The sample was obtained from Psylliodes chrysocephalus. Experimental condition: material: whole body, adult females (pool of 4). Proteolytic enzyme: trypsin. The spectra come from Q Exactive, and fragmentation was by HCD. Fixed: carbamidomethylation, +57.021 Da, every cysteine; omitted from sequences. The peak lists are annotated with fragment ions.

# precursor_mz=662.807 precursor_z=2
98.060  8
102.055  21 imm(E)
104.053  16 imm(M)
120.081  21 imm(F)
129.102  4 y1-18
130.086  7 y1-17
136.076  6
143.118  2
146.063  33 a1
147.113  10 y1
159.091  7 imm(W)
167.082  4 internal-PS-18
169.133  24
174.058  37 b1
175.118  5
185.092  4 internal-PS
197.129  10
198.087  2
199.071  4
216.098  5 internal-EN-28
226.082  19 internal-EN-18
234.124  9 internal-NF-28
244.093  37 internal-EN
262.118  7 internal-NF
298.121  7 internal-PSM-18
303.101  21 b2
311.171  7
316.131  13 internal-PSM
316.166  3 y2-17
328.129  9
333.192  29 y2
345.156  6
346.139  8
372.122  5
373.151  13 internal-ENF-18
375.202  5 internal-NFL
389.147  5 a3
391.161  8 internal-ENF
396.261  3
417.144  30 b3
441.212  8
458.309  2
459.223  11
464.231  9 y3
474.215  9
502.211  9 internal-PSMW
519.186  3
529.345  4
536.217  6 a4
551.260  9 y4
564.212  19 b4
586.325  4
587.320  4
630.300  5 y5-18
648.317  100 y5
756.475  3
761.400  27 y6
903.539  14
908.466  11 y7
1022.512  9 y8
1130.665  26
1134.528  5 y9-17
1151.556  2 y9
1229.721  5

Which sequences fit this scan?
1) [+42.0106]-MENFLPSMWK: 99%